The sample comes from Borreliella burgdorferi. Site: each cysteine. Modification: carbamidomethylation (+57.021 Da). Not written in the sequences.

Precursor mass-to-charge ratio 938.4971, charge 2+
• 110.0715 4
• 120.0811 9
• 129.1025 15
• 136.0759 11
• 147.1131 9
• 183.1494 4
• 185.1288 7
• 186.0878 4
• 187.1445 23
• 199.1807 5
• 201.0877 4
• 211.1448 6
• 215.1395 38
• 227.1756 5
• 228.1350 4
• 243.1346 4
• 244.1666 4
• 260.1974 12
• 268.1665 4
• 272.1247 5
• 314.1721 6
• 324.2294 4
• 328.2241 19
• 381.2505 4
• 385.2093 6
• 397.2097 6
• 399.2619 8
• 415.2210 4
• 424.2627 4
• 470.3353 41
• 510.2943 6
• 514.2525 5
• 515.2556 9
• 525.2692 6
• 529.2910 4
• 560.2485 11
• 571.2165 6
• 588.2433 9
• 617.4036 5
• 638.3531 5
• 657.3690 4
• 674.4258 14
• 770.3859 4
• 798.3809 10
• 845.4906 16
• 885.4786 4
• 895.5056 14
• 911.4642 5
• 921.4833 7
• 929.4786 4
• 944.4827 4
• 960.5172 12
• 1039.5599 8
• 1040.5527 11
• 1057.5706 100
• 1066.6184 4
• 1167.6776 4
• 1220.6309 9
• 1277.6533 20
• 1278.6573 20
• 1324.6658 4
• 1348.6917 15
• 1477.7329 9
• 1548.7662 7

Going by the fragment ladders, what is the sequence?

Neutral mass 1874.980 Da (precursor m/z 938.4971, 2+).

In the y series, reading runs from the C-terminus and begins at water plus a proton (19.018):
y1 147.1131: +128.0953 = K
y2 260.1974: +113.0843 = L/I
y4 470.3353: +210.1379 = a gap (could be L/I + P, in either order)
y5 617.4036: +147.0683 = F
y6 674.4258: +57.0222 = G
y8 845.4906: +171.0648 = a gap (could be G + N, in either order)
y9 960.5172: +115.0266 = tentatively D
y10 1057.5706: +97.0534 = P
y11 1220.6309: +163.0603 = Y
y12 1277.6533: +57.0224 = G
y13 1348.6917: +71.0384 = A
y14 1477.7329: +129.0412 = E
y15 1548.7662: +71.0333 = A
Step from the final y ion to the whole peptide (MH+): 327.22 = an unread stretch

b series, read from the N-terminus, starting from a proton (1.007):
b2 215.1395: +214.1322 = a gap (could be L/I + T, in either order)
b3 328.2241: +113.0846 = L/I
b4 399.2619: +71.0378 = A

Sequence with mass gaps: <gap 214.1322>LAEAGYP<gap 115.0266><gap 171.0648>GF<gap 210.1379>LK. Mass does not tell L from I, so L stands for either.

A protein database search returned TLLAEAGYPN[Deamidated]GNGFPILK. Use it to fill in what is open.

Gap 214.1322 -> TL (214.132)
Gap 115.0266 -> N[Deamidated] (115.027)
Gap 171.0648 -> GN (171.064)
Gap 210.1379 -> PI (210.137)
Total: 1874.978 Da calculated, 1874.980 Da from the precursor.

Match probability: 90%
Competing matches: TLLAEAGYPNGN[Deamidated]GFPILK (prob. 5%)
Assigned peaks, taking the likeliest candidate:
- imm F, 120.0811
- y1-H2O, 129.1025
- imm Y, 136.0759
- y1, 147.1131
- internal PI-CO, 183.1494
- internal LA, 185.1288
- a2, 187.1445
- internal LL-CO, 199.1807
- internal AE, 201.0877
- internal PI, 211.1448
- b2, 215.1395
- internal LL, 227.1756
- y2, 260.1974
- internal AEA, 272.1247
- internal LAE, 314.1721
- internal PIL, 324.2294
- b3, 328.2241
- b4-H2O, 381.2505
- internal LAEA, 385.2093
- b4, 399.2619
- y4, 470.3353
- b5-H2O, 510.2943
- y10^2, 529.2910
- internal PN[Deamidated]GNGF, 588.2433
- y5, 617.4036
- b7-H2O, 638.3531
- y6, 674.4258
- y8, 845.4906
- y9, 960.5172
- y10-NH3, 1040.5527
- y10, 1057.5706
- y11, 1220.6309
- y12, 1277.6533
- y12 isotope, 1278.6573
- y13, 1348.6917
- y14, 1477.7329
- y15, 1548.7662